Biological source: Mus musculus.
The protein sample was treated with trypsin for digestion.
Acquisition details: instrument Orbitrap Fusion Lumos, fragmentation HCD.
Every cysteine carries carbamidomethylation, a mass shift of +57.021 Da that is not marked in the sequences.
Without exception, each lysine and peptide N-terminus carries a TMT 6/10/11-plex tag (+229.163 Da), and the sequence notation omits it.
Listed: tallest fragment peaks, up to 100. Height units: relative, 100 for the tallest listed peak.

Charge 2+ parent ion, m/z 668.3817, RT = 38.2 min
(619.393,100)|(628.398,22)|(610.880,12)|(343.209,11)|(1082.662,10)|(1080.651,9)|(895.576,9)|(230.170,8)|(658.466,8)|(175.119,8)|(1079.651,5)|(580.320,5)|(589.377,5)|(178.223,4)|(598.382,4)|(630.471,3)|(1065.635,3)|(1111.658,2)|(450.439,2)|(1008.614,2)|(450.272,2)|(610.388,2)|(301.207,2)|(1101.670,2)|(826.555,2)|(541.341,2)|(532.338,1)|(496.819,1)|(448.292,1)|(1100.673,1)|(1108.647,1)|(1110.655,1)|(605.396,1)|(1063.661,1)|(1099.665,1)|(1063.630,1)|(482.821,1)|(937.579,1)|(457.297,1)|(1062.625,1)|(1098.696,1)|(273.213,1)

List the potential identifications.
AKPAS(+79.97)PAR
Posterior probability: 99%
Close rivals: -

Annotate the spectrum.
175.119 y1, 230.170 tag ion, 273.213 a1, 301.207 b1, 343.209 y3, 448.292 b5-H3PO4^2, 496.819 b6-H3PO4^2, 532.338 b7-H3PO4^2, 580.320 y6-H3PO4, 619.393 p-H3PO4^2, 630.471 a2, 658.466 b2, 826.555 b4, 895.576 b5-H3PO4, 937.579 y7-H3PO4, 1063.661 b7-H3PO4

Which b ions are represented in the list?
b1, b2 and b4.